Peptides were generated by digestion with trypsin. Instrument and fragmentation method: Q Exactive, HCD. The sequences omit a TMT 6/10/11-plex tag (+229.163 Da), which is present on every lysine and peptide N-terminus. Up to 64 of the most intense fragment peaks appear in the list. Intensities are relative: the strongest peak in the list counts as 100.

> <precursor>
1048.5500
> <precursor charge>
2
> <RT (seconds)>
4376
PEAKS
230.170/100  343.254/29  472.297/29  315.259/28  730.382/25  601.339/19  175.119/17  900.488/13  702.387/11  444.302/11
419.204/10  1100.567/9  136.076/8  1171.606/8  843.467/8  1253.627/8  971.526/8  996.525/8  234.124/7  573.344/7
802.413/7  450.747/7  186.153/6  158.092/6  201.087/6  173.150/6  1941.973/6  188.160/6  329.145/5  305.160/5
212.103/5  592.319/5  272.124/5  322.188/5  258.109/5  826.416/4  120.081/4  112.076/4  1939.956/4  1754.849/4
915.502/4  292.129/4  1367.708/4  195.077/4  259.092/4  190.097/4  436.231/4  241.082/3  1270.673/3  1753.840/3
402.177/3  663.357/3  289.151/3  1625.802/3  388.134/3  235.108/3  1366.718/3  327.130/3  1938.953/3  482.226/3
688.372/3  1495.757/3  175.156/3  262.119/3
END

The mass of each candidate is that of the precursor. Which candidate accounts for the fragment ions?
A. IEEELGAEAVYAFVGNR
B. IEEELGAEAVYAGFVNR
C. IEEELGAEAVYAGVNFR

Option: C; peptide: IEEELGAEAVYAGVNFR. Matching b and y ions: 19 for A, 19 for B and 21 for C.

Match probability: 0.99
Annotation: immonium F (120.081) | immonium Y (136.076) | y1-17 (158.092) | y1 (175.119) | int(AE) (201.087) | cleaved tag (230.170) | int(NF-28) (234.124) | int(YA) (235.108) | int(EE-18) (241.082) | int(GAE) (258.109) | int(EE) (259.092) | int(NF) (262.119) | int(AEA) (272.124) | int(YAG) (292.129) | y2-17 (305.160) | a1 (315.259) | y2 (322.188) | int(GAEA) (329.145) | b1 (343.254) | int(EEE) (388.134) | y3-17 (419.204) | y3 (436.231) | a2 (444.302) | b2 (472.297) | a3 (573.344) | y5 (592.319) | b3 (601.339) | y6 (663.357) | a4 (702.387) | b4 (730.382) | y7 (826.416) | b5 (843.467) | b6 (900.488) | b7 (971.526) | y9 (996.525) | b8 (1100.567) | b9 (1171.606) | y12 (1253.627) | b10 (1270.673) | y13 (1366.718) | y14 (1495.757) | y16 (1753.840) | y16 M+1 (1754.849)